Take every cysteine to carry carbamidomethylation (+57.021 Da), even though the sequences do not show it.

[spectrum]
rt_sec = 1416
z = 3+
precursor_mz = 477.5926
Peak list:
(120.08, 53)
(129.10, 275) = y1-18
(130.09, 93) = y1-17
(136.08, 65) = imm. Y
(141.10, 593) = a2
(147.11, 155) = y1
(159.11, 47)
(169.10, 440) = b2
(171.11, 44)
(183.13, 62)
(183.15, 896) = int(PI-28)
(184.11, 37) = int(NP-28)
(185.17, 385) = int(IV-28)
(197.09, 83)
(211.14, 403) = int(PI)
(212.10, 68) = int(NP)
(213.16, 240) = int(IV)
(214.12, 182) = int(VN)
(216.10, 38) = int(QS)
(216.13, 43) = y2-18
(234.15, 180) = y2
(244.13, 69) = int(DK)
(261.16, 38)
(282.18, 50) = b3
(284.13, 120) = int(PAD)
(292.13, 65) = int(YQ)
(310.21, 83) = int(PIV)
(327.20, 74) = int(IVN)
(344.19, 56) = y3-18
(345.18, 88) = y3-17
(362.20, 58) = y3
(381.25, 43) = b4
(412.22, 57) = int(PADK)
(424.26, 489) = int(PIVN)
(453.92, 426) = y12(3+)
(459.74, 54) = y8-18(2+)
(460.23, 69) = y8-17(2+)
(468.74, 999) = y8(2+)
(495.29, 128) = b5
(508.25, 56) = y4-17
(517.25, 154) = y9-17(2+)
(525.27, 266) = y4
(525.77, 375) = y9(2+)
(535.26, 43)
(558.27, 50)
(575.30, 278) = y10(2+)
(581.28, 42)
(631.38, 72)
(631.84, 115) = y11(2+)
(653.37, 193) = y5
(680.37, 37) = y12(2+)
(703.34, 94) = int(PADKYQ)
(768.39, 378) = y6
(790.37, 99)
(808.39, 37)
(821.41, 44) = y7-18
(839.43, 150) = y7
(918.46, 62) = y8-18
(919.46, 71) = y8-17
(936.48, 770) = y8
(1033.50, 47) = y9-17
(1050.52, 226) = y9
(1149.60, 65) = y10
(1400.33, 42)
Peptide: APIVNPADKYQSK
Confidence: almost certain, 99%
Chemical formula: C64H103N17O20 | Error: -0.4 ppm | Matched intensity: 94% | Bond coverage: 12 of 12 | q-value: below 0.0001 | Protein match: NADH:ubiquinone oxidoreductase 30kDa subunit domain-containing protein (FUG_LOCUS306178, A0A2H3H451) | Protein positions: 63-75 | Order not fixed by the main ion series: none

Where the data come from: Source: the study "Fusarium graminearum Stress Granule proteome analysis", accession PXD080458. The material is from Fusarium graminearum. Conditions of this sample: extract: stress granule-enriched fraction. Peptides were generated by digestion with trypsin. Recorded on Q Exactive.